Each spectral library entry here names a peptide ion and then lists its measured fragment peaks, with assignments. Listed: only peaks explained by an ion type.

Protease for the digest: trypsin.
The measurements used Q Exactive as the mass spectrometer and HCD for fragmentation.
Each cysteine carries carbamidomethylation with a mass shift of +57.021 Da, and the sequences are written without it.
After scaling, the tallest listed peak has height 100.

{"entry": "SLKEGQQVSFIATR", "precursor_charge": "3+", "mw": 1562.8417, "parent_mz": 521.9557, "data": [[183.113, 4, "b2-H2O"], [186.087, 3, "int GQ"], [187.108, 8, "int VS"], [201.123, 19, "b2"], [207.113, 16, "int SF-CO"], [233.165, 6, "int FI-CO"], [235.107, 11, "int SF"], [259.140, 8, "y2-NH3"], [261.160, 3, "int FI"], [276.168, 6, "y2"], [297.119, 8, "int EGQ-H2O"], [314.146, 3, "int GQQ"], [315.129, 3, "int EGQ"], [322.174, 3, "b6 2+"], [330.177, 10, "y3-NH3"], [347.204, 28, "y3"], [348.193, 7, "int SFI"], [386.202, 3, "b7 2+"], [440.251, 5, "b4-H2O"], [443.224, 9, "int KEGQ"], [458.262, 9, "b4"], [460.293, 28, "y4"], [515.284, 4, "b5"], [607.357, 32, "y5"], [625.330, 6, "b6-H2O"], [643.341, 12, "b6"], [694.388, 100, "y6"], [753.393, 4, "b7-H2O"], [754.379, 4, "b7-NH3"], [771.401, 12, "b7"], [793.457, 17, "y7"], [904.480, 4, "y8-NH3"], [921.512, 4, "y8"]]}
Conf.: 0.99

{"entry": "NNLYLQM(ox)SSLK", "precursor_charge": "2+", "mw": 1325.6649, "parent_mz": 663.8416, "data": [[183.113, 5, "int SL-H2O"], [200.140, 9, "int NL-CO"], [201.099, 14, "a2"], [201.124, 5, "int SL"], [212.067, 51, "b2-NH3"], [228.135, 5, "int NL"], [229.093, 100, "b2"], [235.076, 5, "int M(ox)S"], [242.150, 11, "int LQ"], [249.160, 15, "int LY-CO"], [260.197, 10, "y2"], [276.102, 6, "int QM(ox)"], [277.155, 9, "int LY"], [325.152, 21, "b3-NH3"], [342.177, 41, "b3"], [346.178, 5, "y6-H2O 2+"], [347.229, 14, "y3"], [391.200, 5, "int NLY"], [405.212, 9, "int YLQ"], [434.261, 21, "y4"], [517.299, 26, "y5-CH4SO"], [581.299, 16, "y5"], [645.360, 17, "y6-CH4SO"], [691.348, 6, "y6-H2O"], [709.353, 14, "y6"], [758.442, 43, "y7-CH4SO"], [822.440, 29, "y7"], [921.506, 41, "y8-CH4SO"], [985.501, 17, "y8"], [1034.589, 11, "y9-CH4SO"]]}
Conf.: 0.99